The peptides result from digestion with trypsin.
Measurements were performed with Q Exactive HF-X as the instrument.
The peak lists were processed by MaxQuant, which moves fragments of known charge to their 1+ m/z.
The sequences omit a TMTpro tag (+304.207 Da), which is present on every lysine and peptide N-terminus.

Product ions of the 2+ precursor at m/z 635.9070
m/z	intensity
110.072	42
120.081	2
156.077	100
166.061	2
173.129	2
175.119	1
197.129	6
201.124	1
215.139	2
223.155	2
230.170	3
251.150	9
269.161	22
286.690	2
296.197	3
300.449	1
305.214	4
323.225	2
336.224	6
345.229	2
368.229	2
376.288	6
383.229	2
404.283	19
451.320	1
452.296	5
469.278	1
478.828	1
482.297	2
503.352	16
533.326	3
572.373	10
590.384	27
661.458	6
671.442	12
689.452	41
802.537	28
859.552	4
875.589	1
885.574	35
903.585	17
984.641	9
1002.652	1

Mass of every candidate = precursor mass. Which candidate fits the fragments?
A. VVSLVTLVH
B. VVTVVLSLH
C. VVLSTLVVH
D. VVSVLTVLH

Candidate D, VVSVLTVLH.

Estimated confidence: 99%
Peak annotations: Imm-H = 110.072, y_1 = 156.077, int TV-28 = 173.129, int LT-18 = 197.129, int TV = 201.124, int LT = 215.139, y_2-18 = 251.150, y_2 = 269.161, intact tag = 305.214, y_3 = 368.229, a_1 = 376.288, b_1 = 404.283, y_4 = 469.278, b_2 = 503.352, b_3-18 = 572.373, b_3 = 590.384, a_4 = 661.458, b_4-18 = 671.442, b_4 = 689.452, b_5 = 802.537, a_6 = 875.589, b_6-18 = 885.574, b_6 = 903.585, b_7-18 = 984.641, b_7 = 1002.652